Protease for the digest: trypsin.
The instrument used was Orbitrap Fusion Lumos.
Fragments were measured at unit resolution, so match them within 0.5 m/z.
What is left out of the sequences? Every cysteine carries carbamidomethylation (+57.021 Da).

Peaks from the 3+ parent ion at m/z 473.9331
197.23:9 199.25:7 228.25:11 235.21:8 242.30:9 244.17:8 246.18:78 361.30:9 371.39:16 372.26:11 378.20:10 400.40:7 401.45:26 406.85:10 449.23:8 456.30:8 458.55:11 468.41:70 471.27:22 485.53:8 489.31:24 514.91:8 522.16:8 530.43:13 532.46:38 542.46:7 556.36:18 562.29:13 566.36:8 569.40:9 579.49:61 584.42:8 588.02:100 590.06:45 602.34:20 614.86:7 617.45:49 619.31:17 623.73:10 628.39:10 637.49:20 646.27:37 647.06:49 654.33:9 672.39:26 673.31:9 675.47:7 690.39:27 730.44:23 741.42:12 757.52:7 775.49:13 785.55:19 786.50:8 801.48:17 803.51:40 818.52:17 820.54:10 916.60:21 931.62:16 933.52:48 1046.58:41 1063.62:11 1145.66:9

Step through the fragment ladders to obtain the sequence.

A neutral mass of 1418.777 Da follows from the precursor at m/z 473.9331 with charge 3+.

y ladder as read from the C-terminus, with water plus a proton (19.018) as the base:
y2 246.18: +227.16 = a mass that would fit A + R, or K/Q + V, or L/I + N
y3 361.30: +115.12 = D
y4 489.31: +128.01 = K/Q
y5 617.45: +128.14 = K/Q
y6 730.44: +112.99 = L/I
y7 801.48: +71.04 = A
y8 916.60: +115.12 = D
y9 1063.62: +147.02 = F
Gap between the last y ion and the whole peptide (MH+): 356.16 = a stretch that the mass alone does not identify

b series, read from the N-terminus, starting from a proton (1.007):
b2 242.30: +241.29 = a mass that would fit K/Q + L/I
b 619.31: +377.01 = a stretch that the mass alone does not identify
b 690.39: +71.08 = A
b 803.51: +113.12 = L/I
b 931.62: +128.11 = K/Q

Between the cleavages of b 242.30 and y 1063.62, by the precursor mass: 114.87 = D

Reading, N- to C-terminus: [241.29]DFDAL(K/Q)(K/Q)D[227.16] (unresolved stretches are given as masses). L = Leu or Ile.

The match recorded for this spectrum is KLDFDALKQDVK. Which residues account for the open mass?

241.29: KL, 241.179 by calculation
227.16: VK, 227.163 by calculation
Whole peptide: calculated 1418.777 Da, measured 1418.777.

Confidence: 99%
Peak assignments: [(246.18, "y2+"), (361.30, "y3+"), (489.31, "y4+"), (617.45, "y5+"), (730.44, "y6+"), (801.48, "y7+"), (401.45, "y7++"), (916.60, "y8+"), (1063.62, "y9+"), (532.46, "y9++"), (590.06, "y10++"), (646.27, "y11++"), (242.30, "b2+"), (619.31, "b5+"), (690.39, "b6+"), (803.51, "b7+"), (931.62, "b8+"), (530.43, "b9++"), (588.02, "b10++"), (228.25, "y2-H2O+"), (471.27, "y4-H2O+"), (602.34, "b5-NH3+"), (672.39, "b6-H2O+"), (628.39, "b11-H2O++"), (637.49, "b11++ or y11-H2O++"), (673.31, "b6-H2O+ M+1")]